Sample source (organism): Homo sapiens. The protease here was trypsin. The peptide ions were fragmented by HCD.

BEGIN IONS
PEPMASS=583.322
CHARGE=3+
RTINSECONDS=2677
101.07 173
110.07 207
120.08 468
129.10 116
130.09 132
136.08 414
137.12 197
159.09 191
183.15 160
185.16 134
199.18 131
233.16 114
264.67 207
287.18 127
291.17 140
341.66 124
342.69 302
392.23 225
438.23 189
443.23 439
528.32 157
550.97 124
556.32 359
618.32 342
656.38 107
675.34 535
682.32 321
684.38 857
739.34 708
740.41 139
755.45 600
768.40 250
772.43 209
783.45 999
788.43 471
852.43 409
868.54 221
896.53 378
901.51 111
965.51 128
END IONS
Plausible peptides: {"TRGQIQVILGPM(+15.99)FSGK": "confident, 99%"}
Chemical formula: C77H130N22O22S
Calculated monoisotopic mass: 1746.9451 Da
Intensity explained: 78%
Neutral mass: 1746.944 Da
Fragment matches: 101.07 [Imm-Q], 120.08 [Imm-F], 129.10 [y1-H2O], 130.09 [y1-NH3], 291.17 [y3], 341.66 [y6^2], 342.69 [b6^2], 392.23 [b7^2], 438.23 [y4], 443.23 [b4], 528.32 [a5], 556.32 [b5], 618.32 [y6-CH4SO], 656.38 [a6], 675.34 [y7-CH4SO], 682.32 [y6], 684.38 [b6], 739.34 [y7], 755.45 [a7], 783.45 [b7], 788.43 [y8-CH4SO], 852.43 [y8], 868.54 [a8], 896.53 [b8], 901.51 [y9-CH4SO], 965.51 [y9]